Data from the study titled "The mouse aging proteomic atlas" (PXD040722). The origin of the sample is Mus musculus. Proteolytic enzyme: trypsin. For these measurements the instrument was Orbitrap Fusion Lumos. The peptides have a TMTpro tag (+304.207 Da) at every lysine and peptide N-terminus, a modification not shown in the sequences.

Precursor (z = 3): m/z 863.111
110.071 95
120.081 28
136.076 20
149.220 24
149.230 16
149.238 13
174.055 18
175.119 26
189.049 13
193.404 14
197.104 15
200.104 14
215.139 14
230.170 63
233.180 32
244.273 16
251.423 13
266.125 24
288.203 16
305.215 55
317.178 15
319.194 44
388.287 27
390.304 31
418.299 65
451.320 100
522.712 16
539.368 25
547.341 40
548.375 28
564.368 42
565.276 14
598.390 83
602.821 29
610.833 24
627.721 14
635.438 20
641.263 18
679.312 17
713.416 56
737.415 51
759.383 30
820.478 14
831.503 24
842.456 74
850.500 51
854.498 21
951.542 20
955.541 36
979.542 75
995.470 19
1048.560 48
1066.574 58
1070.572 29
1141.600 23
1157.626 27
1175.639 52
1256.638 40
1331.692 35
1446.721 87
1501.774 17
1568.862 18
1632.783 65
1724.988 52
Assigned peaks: 451.320 = y1 +K, 598.390 = y2 +F, 713.416 = y3 +D, 842.456 = y4 +E, 955.541 = y5 +I, 1070.572 = y6 +D, 1141.600 = y7 +A, 1256.638 = y8 +D, 418.299 = b1 +I, 547.341 = b2 +E, 737.415 = b3 +W[+3.9949], 850.500 = b4 +L, 979.542 = b5 +E, 1066.574 = b6 +S, 1331.692 = b8 +HQ, 1446.721 = b9 +D, 759.383 = b10 2+ +A, 1632.783 = b11 +D, 995.470 = b14 2+ +IED, 1048.560 = b6-H2O, 390.304 = a1, 951.542 = a5, 266.125 = int(HQ), 110.071 = Imm-H, 120.081 = Imm-F, 305.215 = whole tag
Best hit: IEW[+3.9949]LESHQDADIEDFK
Confidence in the match: good
Mods: oxidation to kynurenine on W3
Chemical formula: C103[13C]14H177N23[15N]4O38
Bonds covered: 14 of 15
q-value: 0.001
From protein: Endoplasmic reticulum chaperone BiP (Hspa5, P20029)
Position in protein: 603-618
Organism: Mus musculus
Observed mass: 2586.311 Da
Order not fixed by the main ion series: H7-Q8